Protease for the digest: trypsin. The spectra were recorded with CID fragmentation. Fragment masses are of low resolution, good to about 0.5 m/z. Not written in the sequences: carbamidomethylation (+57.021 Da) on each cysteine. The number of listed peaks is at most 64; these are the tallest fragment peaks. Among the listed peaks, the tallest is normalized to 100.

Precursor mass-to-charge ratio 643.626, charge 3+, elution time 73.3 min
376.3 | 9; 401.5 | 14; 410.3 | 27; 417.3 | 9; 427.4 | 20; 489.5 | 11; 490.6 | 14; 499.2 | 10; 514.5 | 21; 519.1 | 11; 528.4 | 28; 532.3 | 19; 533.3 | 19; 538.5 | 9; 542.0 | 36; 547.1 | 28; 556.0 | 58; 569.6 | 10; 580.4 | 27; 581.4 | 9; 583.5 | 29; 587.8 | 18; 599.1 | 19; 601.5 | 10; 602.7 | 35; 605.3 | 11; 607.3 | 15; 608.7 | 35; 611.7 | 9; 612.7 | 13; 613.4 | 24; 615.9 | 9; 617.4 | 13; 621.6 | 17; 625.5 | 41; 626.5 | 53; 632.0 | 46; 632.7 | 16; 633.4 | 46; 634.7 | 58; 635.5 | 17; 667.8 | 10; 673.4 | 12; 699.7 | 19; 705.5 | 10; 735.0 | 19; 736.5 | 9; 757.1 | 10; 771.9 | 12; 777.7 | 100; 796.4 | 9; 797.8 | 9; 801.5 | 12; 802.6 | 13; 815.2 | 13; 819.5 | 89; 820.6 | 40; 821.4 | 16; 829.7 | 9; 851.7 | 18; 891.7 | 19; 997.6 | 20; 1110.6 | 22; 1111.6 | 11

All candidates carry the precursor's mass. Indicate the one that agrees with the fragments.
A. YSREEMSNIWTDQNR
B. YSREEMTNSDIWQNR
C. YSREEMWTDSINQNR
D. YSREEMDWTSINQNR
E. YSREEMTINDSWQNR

Select A (YSREEMSNIWTDQNR). Matches among the b and y ions: 13 for A, 6 for B, 7 for C, 6 for D and 5 for E.

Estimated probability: 99%
Fragment assignments: y3 417.3, y4 532.3, y5 633.4, y6 819.5, y6^2+ 410.3, b6 796.4, b8 997.6, b8^2+ 499.2, b9 1110.6, b9^2+ 556.0, b12^2+ 757.1, y6 iso1 820.6, b9 iso1 1111.6